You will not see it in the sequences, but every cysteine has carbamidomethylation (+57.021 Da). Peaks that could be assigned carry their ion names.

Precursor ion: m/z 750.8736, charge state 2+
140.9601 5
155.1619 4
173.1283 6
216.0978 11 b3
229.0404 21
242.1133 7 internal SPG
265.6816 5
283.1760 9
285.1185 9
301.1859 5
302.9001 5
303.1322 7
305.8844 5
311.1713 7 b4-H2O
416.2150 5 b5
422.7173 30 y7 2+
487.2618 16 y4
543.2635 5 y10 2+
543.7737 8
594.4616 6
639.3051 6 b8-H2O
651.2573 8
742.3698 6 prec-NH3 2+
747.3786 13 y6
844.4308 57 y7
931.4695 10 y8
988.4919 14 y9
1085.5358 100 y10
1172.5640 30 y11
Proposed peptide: AGSISPGSPPYPQSR
Estimated confidence: confident
Not ruled out: none close
PTMs: none; Formula: C65H101N19O22; Precursor mass error: -2.8 ppm; Explained intensity: 76%; Protein match: Tensin-2 (TNS2, Q63HR2); Residues: 828-842; Measured neutral mass: 1499.733 Da

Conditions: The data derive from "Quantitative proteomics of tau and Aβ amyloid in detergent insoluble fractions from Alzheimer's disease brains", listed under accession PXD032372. The material is from Homo sapiens. Digestion protease: trypsin. Instrument: Orbitrap Eclipse; fragmentation: HCD.